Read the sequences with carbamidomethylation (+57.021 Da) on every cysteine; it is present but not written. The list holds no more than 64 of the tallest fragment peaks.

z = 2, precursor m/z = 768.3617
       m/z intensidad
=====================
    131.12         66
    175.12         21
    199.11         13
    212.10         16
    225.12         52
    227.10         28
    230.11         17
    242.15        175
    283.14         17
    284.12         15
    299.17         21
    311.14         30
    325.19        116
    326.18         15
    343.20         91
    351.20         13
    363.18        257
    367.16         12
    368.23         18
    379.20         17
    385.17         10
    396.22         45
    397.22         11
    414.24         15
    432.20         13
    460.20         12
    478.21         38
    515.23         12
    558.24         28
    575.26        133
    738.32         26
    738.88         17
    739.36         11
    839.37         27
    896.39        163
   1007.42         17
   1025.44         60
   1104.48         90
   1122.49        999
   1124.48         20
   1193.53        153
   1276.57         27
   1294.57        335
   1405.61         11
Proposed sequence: LQTAPEGTYPN(+0.98)GMR
Posterior probability: 99%
Next best: none
Mods: deamidation on N11; Formula: C65H102N18O23S; Theoretical neutral mass: 1534.7086 Da; Precursor mass error: +0.2 ppm; Share of listed intensity explained: 91%; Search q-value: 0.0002; Measured neutral mass: 1534.709 Da; Order not fixed by the main ion series: L1-Q2, G12-M13
Identified fragments: 175.12 is y1 | 199.11 is internal PE-CO | 212.10 is internal QT-H2O | 225.12 is b2-NH3 | 227.10 is internal PE | 230.11 is internal QT | 242.15 is b2 | 284.12 is internal PEG | 325.19 is b3-H2O | 343.20 is b3 | 363.18 is y3 | 385.17 is internal PEGT | 396.22 is b4-H2O | 414.24 is b4 | 460.20 is y4-H2O | 478.21 is y4 | 558.24 is y5-NH3 | 575.26 is y5 | 738.32 is y6 | 839.37 is y7 | 896.39 is y8 | 1007.42 is y9-H2O | 1025.44 is y9 | 1104.48 is y10-H2O | 1122.49 is y10 | 1193.53 is y11 | 1276.57 is y12-H2O | 1294.57 is y12 | 1405.61 is y13-NH3

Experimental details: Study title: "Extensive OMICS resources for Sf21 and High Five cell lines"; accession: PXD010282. The study's record names Spodoptera frugiperda and Trichoplusia ni. Sample conditions: strain: High Five; material: cells; extract: tryptic peptides, high pH reversed-phase prefractionated; method: MaxQuant Andromeda peak list, HCD FTMS. Enzymatic digestion was performed using trypsin. Fragment m/z values are singly charged equivalents where a charge could be assigned, and as recorded otherwise.